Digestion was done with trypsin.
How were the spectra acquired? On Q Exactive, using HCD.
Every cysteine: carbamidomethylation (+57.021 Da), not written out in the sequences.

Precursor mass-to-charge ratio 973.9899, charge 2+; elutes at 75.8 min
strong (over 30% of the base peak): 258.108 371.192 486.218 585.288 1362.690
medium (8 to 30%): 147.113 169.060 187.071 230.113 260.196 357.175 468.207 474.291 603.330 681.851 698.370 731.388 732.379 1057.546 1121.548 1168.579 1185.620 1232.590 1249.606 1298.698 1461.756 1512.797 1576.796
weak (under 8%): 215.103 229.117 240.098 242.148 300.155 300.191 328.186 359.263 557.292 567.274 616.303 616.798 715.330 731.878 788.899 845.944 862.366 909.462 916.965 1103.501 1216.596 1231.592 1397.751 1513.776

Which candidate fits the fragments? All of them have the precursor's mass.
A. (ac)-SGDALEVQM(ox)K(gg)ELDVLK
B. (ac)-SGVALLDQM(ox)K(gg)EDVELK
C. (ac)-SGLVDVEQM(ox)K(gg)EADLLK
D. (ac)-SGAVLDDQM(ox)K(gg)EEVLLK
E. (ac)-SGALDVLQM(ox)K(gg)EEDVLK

Selected: E, (ac)-SGALDVLQM(ox)K(gg)EEDVLK.

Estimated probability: 0.99
Assignments:
147.113 → y1
169.060 → b2-H2O
187.071 → b2
215.103 → int. DV
229.117 → int. LD
230.113 → a3
240.098 → b3-H2O
242.148 → int. LQ
258.108 → b3
260.196 → y2
300.155 → int. ALD
328.186 → int. LDV
357.175 → int. GALD
359.263 → y3
371.192 → b4
468.207 → b5-H2O
474.291 → y4
486.218 → b5
557.292 → a6
567.274 → b6-H2O
585.288 → b6
603.330 → y5
616.303 → y9-H2O++
616.798 → y9-NH3++
681.851 → y10++
698.370 → b7
731.388 → y11++
732.379 → y6
788.899 → y12++
909.462 → y15++
1057.546 → y8-CH4SO
1121.548 → y8
1231.592 → y9-H2O
1232.590 → y9-NH3
1249.606 → y9
1298.698 → y10-CH4SO
1362.690 → y10
1461.756 → y11
1576.796 → y12